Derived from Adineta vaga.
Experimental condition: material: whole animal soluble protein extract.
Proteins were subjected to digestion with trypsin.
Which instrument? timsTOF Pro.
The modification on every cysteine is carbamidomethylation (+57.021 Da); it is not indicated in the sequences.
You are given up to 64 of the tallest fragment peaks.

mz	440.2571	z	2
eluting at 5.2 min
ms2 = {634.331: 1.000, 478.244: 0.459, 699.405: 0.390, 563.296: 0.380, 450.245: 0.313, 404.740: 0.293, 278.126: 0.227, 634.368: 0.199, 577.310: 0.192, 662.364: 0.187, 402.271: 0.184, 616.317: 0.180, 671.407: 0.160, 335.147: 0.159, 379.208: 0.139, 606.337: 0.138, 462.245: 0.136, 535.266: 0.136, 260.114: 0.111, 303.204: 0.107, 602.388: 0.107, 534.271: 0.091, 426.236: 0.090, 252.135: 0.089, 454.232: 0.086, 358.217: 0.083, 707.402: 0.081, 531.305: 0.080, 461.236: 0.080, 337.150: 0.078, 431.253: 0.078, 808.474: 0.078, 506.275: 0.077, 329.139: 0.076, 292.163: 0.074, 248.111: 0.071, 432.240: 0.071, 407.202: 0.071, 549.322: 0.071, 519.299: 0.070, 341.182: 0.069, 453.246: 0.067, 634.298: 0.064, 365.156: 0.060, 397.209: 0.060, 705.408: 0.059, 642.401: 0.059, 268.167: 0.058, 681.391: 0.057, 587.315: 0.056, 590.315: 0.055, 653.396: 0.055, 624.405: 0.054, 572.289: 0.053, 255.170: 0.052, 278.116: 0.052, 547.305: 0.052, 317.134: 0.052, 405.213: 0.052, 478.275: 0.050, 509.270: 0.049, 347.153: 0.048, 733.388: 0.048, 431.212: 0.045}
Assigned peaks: 303.204: y3 +GVK, 402.271: y4 +V, 602.388: y6 +SI, 671.407: y7 +S(-h2o), 808.474: y8 +H, 404.740: y8++, 278.126: b3 +AHS(-h2o), 365.156: b4 +S, 478.244: b5 +I, 577.310: b6 +V, 634.331: b7 +G, 733.388: b8 +V, 653.396: y7-H2O, 260.114: b3-H2O, 347.153: b4-H2O, 616.317: b7-H2O, 450.245: a5, 606.337: a7, 705.408: a8, 431.253: p-H2O++, 407.202: HS(-h2o)SI internal
Rank 1: AHS(-h2o)SIVGVK
Est. probability: 0.90
Other candidates: none
Modifications: dehydration on S3 | Molecular formula: C39H66N12O11 | Error: +2.6 ppm | Explained intensity: 50% | Bond coverage: 8 of 8 | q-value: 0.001 | Stretches of unproven order: none